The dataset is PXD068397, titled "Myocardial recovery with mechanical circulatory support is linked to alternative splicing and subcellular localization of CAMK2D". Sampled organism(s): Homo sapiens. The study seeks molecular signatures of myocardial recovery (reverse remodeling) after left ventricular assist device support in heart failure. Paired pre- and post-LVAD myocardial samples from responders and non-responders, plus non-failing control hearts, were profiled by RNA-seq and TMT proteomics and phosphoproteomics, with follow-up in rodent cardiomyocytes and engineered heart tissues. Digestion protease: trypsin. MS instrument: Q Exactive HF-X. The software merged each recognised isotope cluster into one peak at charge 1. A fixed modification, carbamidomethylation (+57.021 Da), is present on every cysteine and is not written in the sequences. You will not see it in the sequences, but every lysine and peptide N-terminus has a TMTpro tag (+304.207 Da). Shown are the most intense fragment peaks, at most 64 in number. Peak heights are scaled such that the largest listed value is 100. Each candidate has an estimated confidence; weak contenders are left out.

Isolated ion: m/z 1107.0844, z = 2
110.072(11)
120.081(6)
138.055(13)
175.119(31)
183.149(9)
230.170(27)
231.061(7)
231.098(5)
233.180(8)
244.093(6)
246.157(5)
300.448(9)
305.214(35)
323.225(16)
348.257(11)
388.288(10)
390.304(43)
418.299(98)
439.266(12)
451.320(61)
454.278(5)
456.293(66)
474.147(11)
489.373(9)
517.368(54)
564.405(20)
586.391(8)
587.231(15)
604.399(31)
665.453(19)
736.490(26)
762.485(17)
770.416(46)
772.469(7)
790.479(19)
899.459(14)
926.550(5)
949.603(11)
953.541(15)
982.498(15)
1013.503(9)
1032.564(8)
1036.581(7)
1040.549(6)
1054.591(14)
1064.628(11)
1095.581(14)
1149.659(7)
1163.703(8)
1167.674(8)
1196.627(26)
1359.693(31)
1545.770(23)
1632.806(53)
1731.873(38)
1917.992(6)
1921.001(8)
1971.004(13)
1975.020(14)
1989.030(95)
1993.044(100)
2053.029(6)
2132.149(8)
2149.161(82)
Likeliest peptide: LVSWYTLM(+15.99)EGQEPIAR, probability 0.99
Formula: C94[13C]7H158N22[15N]2O29S | Monoisotopic mass: 2212.1523 Da | Mass error: +0.9 ppm | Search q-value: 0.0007 | From protein: Ubiquitin carboxyl-terminal hydrolase 15 (USP15, Q9Y4E8) | Residues: 100-115 | Observed mass: 2212.154 Da | Order not fixed by the main ion series: G10-E12, P13-I14
Fragment assignments: 175.119: y1 | 246.157: y2 | 305.214: intact tag | 390.304: a1 | 418.299: b1 | 439.266: y4-NH3 | 456.293: y4 | 489.373: a2 | 517.368: b2 | 586.391: b3-H2O | 604.399: b3 | 762.485: a4 | 770.416: y7 | 772.469: b4-H2O | 790.479: b4 | 899.459: y8 | 953.541: b5 | 982.498: y9-CH4SO | 1036.581: b6-H2O | 1054.591: b6 | 1095.581: y10-CH4SO | 1149.659: b7-H2O | 1167.674: b7 | 1196.627: y11-CH4SO | 1359.693: y12-CH4SO | 1545.770: y13-CH4SO | 1632.806: y14-CH4SO | 1731.873: y15-CH4SO